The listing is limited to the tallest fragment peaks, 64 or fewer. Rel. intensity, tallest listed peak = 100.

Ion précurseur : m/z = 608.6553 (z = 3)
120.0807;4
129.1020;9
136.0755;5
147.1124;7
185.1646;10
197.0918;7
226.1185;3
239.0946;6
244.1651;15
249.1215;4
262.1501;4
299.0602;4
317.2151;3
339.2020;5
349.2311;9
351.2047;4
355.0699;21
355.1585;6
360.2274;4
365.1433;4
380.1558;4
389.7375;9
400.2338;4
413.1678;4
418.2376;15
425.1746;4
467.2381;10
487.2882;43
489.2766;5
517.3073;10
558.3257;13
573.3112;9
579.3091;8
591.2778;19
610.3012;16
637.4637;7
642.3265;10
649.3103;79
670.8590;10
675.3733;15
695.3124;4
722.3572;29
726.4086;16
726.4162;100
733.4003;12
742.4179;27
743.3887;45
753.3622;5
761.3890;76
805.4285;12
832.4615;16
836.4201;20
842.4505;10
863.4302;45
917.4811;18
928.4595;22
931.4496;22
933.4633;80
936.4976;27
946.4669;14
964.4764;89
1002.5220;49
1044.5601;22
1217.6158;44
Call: GRYPVSTVTTIC[+57.0215]NISR
Confidence: 90%
Formula: C77H130N24O25S | Precursor error: +4.4 ppm | Protein: Pyruvate kinase (CHLRE_06g280950v5, A0A2K3DPM5) | Protein positions: 367-382 | Observed mass: 1822.944 Da | Order not fixed by the main ion series: G1-V5, S6-T7, T10-I11, N13-I14, S15-R16
Assignments: y2 262.1501, y4 489.2766, y5 649.3103, y7 863.4302, y8 964.4764, b5 573.3112, b7 761.3890, y8-H2O 946.4669, b6-H2O 642.3265, b7-H2O 743.3887, b8-H2O 842.4505, b10-H2O 1044.5601, b11-H2O(2+) 579.3091, a7 733.4003, immonium Y 136.0755

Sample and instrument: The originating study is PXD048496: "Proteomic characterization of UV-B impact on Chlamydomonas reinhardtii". The sample was taken from Chlamydomonas reinhardtii. Experimental condition: material: cells, membrane-enriched pellet; treatment: UV-B; time: 16 h; medium: High Salt Medium. Protease used: trypsin. The experiment used Q Exactive HF as its mass spectrometer.